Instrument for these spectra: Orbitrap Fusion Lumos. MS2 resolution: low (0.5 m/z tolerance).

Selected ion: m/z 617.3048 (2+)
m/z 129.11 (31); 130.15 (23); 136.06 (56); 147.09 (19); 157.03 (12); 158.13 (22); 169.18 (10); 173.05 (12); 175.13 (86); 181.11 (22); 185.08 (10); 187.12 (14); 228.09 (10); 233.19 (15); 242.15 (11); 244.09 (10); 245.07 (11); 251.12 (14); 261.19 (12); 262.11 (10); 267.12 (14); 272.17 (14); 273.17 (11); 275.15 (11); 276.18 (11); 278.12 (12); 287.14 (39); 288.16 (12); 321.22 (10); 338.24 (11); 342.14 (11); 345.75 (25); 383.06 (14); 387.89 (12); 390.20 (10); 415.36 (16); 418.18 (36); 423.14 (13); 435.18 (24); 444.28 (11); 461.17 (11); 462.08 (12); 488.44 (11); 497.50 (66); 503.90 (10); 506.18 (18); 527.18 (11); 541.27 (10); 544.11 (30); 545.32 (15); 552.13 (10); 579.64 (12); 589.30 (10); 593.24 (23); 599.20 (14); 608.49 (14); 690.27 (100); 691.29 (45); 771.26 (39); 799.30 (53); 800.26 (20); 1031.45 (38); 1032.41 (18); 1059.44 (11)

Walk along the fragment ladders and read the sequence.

From precursor m/z 617.3048 and charge 2+, the neutral mass comes to 1232.595 Da.

y series, C-terminal end first, starting from the mass of water plus a proton (19.018):
y1 175.13: +156.11 = R
y2 338.24: +163.11 = Y
y3 435.18: +96.94 = P
y4 506.18: +71.00 = A
y5 593.24: +87.06 = S
y6 690.27: +97.03 = P
Delta (MH+ - last y): 543.33 = a gap, not read here

In the b series, reading runs from the N-terminus and begins at a proton (1.007):
b? 544.11: +543.10 = a gap, not read here
b? 799.30: +255.19 = a gap that may be R + V (this step gives no order)
b? 1059.44: +260.14 = a gap that may be E + M, or F + L/I, or L/I + M(+15.99), or P + Y (this step gives no order)
The whole peptide (MH+ - H2O) lies 156.15 above the last b ion, matching R

That gives [543.10 Da]PSAPYR; these steps do not settle the rest.

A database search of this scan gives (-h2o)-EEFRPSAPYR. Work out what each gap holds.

Gap 543.10 -> (-h2o)-EEFR (543.244)
Its calculated mass is 1232.594 Da, and the precursor gives 1232.595.

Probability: 99%
Fragment annotation: 136.06 = imm Y; 157.03 = y1-H2O; 175.13 = y1; 338.24 = y2; 345.75 = y6(2+); 418.18 = y3-NH3; 435.18 = y3; 497.50 = y8(2+); 506.18 = y4; 527.18 = b4-NH3; 544.11 = b4; 593.24 = y5; 608.49 = precursor-H2O(2+); 690.27 = y6; 691.29 = y6+i; 799.30 = b7; 800.26 = b7+i; 1059.44 = b9